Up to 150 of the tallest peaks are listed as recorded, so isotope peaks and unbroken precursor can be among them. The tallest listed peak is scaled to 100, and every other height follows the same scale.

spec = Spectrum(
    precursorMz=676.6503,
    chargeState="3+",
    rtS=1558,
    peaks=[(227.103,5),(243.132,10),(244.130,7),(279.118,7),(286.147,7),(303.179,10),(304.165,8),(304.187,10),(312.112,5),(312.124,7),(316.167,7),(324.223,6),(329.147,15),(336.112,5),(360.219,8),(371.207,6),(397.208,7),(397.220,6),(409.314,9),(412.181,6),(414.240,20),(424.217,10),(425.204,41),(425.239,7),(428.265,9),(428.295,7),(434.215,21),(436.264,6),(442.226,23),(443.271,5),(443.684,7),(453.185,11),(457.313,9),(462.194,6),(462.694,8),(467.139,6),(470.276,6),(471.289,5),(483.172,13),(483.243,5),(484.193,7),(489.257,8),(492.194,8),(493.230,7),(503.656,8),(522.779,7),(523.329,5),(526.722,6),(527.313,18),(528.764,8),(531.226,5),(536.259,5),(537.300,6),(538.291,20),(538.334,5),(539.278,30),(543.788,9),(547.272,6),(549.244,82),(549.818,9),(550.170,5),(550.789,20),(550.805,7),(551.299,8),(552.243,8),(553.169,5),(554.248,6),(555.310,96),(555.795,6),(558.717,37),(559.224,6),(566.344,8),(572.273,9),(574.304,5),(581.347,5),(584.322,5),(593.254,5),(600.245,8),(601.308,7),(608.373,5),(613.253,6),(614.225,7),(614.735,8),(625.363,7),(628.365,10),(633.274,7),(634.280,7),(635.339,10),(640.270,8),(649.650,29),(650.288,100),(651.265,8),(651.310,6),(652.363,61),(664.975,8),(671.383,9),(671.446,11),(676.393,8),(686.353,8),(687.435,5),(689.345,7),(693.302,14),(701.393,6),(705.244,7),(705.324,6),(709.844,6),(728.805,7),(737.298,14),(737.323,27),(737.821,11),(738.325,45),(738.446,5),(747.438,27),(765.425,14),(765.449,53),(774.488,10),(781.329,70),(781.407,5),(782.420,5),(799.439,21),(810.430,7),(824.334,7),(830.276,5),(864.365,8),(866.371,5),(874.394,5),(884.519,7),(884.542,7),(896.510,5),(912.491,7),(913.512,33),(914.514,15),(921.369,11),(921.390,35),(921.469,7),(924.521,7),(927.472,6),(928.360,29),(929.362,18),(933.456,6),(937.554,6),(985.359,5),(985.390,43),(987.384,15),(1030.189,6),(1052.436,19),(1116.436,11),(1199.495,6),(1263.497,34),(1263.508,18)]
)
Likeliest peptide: QAELLPIFMGM(ox)MTDMQR
Posterior probability: 98%
Molecular formula: C86H142N22O26S4
Bond coverage: 13 of 16
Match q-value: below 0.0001
Measured neutral mass: 2026.929 Da
Fragment matches: y5 = 650.288; b5 = 555.310; y4 = 549.244; y6 = 781.329; b6 = 652.363; b7 = 765.449; y8 = 985.390; b4-NH3 = 425.204; y9++ = 558.717; y8-CH4SO = 921.390; y10 = 1263.497; y7 = 928.360; b7-H2O = 747.438; y12++ = 737.323; b4 = 442.226; y3 = 434.215; b5-NH3 = 538.291; y9-CH4SO = 1052.436; y7 isotope = 929.362; b3 = 329.147; internal FMGM(ox) = 483.172; y12++ isotope = 737.821; y9 = 1116.436; internal EL = 243.132; y2 = 303.179; b6-NH3 = 635.339; b4-H2O = 424.217; y7-CH4SO = 864.365; y8-H2O++ = 484.193; y12-NH3++ = 728.805; internal FM = 279.118; b3-NH3 = 312.124; y2-NH3 = 286.147; y5-NH3 = 633.274; y12-CH4SO++ = 705.324; y9-CH4SO++ = 526.722; b5-H2O = 537.300; y10-CH4SO = 1199.495; y4-H2O = 531.226

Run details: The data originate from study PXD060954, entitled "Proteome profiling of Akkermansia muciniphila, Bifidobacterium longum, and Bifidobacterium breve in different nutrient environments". Sample origin: Akkermansia muciniphila ATCC BAA-835. The sample: strain: ATCC BAA-835; treatment: monoculture; medium: BHI base medium; material: cell pellet; time: 24 h. Proteins were proteolysed with trypsin. The data come from timsTOF Pro.